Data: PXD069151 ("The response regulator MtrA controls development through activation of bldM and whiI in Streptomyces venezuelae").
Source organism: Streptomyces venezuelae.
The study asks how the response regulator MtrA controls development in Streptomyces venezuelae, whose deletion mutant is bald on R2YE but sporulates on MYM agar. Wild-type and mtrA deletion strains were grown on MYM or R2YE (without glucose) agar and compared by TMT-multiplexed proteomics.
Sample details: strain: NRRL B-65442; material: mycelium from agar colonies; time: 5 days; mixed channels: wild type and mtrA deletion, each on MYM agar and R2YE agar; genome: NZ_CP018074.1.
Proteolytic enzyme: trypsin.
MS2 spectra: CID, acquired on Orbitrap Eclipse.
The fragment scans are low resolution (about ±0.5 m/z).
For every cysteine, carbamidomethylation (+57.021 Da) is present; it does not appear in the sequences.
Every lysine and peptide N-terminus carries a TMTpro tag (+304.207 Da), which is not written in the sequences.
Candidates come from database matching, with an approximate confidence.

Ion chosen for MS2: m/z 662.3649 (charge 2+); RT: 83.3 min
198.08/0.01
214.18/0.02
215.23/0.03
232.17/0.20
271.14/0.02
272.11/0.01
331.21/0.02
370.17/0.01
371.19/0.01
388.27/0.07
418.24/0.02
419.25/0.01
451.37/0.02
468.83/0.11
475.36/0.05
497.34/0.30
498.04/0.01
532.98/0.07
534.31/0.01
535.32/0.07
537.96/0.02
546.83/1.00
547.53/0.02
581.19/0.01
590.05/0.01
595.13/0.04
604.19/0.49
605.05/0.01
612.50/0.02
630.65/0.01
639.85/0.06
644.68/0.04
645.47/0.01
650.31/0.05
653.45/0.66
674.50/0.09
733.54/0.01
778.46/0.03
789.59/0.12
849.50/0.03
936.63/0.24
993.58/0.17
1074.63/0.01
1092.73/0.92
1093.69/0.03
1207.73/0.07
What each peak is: 232.17 (y(2)), 331.21 (y(3)), 388.27 (y(4)), 535.32 (y(5)), 650.31 (y(6)), 778.46 (y(7)), 849.50 (y(8)), 475.36 (b(2)), 674.50 (b(4)), 789.59 (b(5)), 936.63 (b(6)), 993.58 (b(7)), 1092.73 (b(8)), 215.23 (y(2)-NH3), 1074.63 (b(8)-H2O), 653.45 (p-H2O++), 1093.69 (b(8) 13C)
First choice: GIAQDFGVNV
Conf.: 99%
Mods: only the fixed ones | Chemical formula: C53[13C]7H95N13[15N]2O18 | Calculated monoisotopic mass: 1322.7155 Da | Error: -0.2 ppm | Intensity explained: 53% | Backbone bonds with an ion: 7 of 9 | Residues whose order the peaks leave open: G1-I2, N9-V10